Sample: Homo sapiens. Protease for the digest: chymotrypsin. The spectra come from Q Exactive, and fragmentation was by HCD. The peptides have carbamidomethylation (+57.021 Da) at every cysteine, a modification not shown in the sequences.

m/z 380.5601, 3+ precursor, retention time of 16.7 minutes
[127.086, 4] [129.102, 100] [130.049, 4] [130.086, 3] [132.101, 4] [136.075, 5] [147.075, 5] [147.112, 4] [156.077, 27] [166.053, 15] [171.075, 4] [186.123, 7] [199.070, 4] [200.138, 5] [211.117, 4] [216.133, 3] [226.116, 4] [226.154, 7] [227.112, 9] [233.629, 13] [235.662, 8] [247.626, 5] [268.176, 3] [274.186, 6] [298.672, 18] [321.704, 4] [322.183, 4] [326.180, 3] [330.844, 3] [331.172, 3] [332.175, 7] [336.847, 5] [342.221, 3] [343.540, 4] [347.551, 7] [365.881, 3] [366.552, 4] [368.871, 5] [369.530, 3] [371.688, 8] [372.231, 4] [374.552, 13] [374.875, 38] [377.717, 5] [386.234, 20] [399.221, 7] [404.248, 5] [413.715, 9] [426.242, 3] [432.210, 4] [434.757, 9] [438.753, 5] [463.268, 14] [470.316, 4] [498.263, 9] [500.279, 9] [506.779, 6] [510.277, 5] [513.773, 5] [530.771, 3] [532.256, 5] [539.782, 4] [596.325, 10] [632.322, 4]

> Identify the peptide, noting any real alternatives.
GRKKTATAVAH
Confidence in the match: high

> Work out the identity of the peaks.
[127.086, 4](?) [129.102, 100](?) [130.049, 4](?) [130.086, 3](?) [132.101, 4](?) [136.075, 5](?) [147.075, 5](?) [147.112, 4](?) [156.077, 27](y(1)) [166.053, 15](?) [171.075, 4](?) [186.123, 7](?) [199.070, 4](?) [200.138, 5](?) [211.117, 4](?) [216.133, 3](?) [226.116, 4](?) [226.154, 7](?) [227.112, 9](y(2)) [233.629, 13](?) [235.662, 8](b(4)++) [247.626, 5](?) [268.176, 3](?) [274.186, 6](?) [298.672, 18](?) [321.704, 4](b(6)++) [322.183, 4](?) [326.180, 3](y(3)) [330.844, 3](?) [331.172, 3](?) [332.175, 7](?) [336.847, 5](?) [342.221, 3](b(3)) [343.540, 4](?) [347.551, 7](?) [365.881, 3](?) [366.552, 4](?) [368.871, 5](?) [369.530, 3](?) [371.688, 8](?) [372.231, 4](b(7)++) [374.552, 13](precursor-H2O+++) [374.875, 38](?) [377.717, 5](?) [386.234, 20](?) [399.221, 7](?) [404.248, 5](?) [413.715, 9](?) [426.242, 3](?) [432.210, 4](?) [434.757, 9](?) [438.753, 5](?) [463.268, 14](?) [470.316, 4](b(4)) [498.263, 9](y(5)) [500.279, 9](?) [506.779, 6](?) [510.277, 5](?) [513.773, 5](?) [530.771, 3](?) [532.256, 5](?) [539.782, 4](?) [596.325, 10](?) [632.322, 4](?)

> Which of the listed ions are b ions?
b3, b4, b6 and b7.

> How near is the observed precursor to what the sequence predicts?
With a calculated m/z of 380.5596, the error comes to +1.2 ppm.

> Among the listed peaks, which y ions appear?
y1, y2, y3 and y5.

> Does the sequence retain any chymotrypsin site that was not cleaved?
There are none.